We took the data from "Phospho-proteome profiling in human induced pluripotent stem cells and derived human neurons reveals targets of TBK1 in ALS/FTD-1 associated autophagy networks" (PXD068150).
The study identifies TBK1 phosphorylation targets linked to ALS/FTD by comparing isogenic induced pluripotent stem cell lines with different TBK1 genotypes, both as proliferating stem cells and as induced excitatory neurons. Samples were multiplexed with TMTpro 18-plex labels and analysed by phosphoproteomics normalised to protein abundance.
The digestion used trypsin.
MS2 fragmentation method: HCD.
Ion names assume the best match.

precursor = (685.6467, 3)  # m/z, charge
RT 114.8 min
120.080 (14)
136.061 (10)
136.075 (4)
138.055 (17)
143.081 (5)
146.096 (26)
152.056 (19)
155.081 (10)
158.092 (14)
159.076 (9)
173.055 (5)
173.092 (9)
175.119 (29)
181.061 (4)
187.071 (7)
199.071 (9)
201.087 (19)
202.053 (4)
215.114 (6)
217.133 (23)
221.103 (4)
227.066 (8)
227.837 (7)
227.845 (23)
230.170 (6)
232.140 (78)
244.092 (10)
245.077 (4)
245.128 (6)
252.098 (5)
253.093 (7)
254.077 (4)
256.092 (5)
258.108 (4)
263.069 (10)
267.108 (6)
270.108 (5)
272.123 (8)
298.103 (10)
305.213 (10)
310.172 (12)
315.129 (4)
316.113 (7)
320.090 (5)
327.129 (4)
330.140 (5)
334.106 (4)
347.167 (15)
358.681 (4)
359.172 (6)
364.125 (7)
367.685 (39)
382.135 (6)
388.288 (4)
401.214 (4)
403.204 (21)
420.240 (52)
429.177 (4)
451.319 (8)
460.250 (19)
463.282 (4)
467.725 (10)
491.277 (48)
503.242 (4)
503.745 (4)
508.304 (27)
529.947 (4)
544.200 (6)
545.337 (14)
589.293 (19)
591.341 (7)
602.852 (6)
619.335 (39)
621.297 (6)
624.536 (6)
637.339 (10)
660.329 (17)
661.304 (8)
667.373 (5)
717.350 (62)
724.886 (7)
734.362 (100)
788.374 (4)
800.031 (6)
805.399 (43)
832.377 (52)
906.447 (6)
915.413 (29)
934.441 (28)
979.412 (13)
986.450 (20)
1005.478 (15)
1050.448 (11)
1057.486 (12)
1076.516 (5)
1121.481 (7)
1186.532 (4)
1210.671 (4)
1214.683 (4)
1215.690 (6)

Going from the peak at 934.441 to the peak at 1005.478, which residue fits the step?
The distance between the peaks is 71.037, which fits the residue mass of alanine (A), 71.037.

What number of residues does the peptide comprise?
Length: 17 residues.

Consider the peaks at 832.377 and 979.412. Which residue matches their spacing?
Gap of 147.035 observed, consistent with residue mass 147.035 for methionine (M) with oxidation.

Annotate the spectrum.
734.362: b4
232.140: y2
717.350: y7
832.377: y8
420.240: b1
491.277: b2
805.399: b5
619.335: b3
915.413: y9-64
175.119: y1
934.441: b6
986.450: y10-64
201.087: AE internal
589.293: y5
460.250: y4
660.329: y6
1005.478: b7
347.167: y3
158.092: y1-17
979.412: y9
1057.486: y11-64
1050.448: y10
305.213: intact tag
244.092: QD internal
263.069: M[+15.9949]D internal
298.103: DAE-18 internal
173.092: AE-28 internal
159.076: DA-28 internal
272.123: AEA internal
316.113: DAE internal
187.071: DA internal
591.341: a3
1121.481: y11
906.447: a6
215.114: y2-17
330.140: y3-17
320.090: M[+15.9949]DG internal
1076.516: b8
173.055: DG internal
143.081: AA internal
315.129: AQD internal
258.108: GAE internal
1186.532: y12-64
463.282: a2
334.106: AM[+15.9949]D internal
788.374: b5-17

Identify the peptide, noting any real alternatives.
{"[+304.2071]-DAQDAEAAM[+15.9949]DGAELDGR": "99%"}

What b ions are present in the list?
b1, b2, b3, b4, b5, b6, b7 and b8.

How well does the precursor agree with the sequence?
A theoretical m/z of 685.6467 puts the error at 0.0 ppm.

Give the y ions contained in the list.
y1, y2, y3, y4, y5, y6, y7, y8, y9, y10 and y11.